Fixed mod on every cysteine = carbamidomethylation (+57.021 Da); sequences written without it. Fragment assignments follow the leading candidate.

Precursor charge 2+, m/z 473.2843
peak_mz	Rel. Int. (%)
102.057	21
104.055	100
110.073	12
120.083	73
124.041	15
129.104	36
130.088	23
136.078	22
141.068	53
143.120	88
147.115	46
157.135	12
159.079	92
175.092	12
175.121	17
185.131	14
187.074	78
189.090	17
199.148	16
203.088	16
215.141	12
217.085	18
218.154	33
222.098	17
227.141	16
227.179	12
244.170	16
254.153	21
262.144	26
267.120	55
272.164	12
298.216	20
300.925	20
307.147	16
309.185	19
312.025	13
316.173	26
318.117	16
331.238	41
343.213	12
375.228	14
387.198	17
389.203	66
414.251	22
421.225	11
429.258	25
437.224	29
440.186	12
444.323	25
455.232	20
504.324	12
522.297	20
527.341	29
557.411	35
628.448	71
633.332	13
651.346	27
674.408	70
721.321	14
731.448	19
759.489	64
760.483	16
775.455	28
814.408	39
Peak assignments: 147.12 -> y1 | 218.15 -> y2 | 331.24 -> y3 | 444.32 -> y4 | 557.41 -> y5 | 628.45 -> y6 | 759.49 -> y7 | 187.07 -> b2 | 318.12 -> b3 | 129.10 -> y1-H2O | 130.09 -> y1-NH3 | 159.08 -> a2 | 298.22 -> internal-ALI | 316.17 -> internal-MAL | 429.26 -> internal-MALI | 102.06 -> immonium E | 104.06 -> immonium M
ID: GEMALIIAK
Assignment confidence: 0.99
Also possible: -
Formula: C42H76N10O12S; Calculated monoisotopic mass: 944.5365 Da; Intensity explained: 40%; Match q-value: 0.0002; Residues whose order the peaks leave open: G1-E2

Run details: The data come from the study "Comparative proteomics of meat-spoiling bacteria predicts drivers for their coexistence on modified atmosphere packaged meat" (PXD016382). Enzymatic digestion was performed using trypsin. Recorded with HCD fragmentation (instrument: Q Exactive HF-X).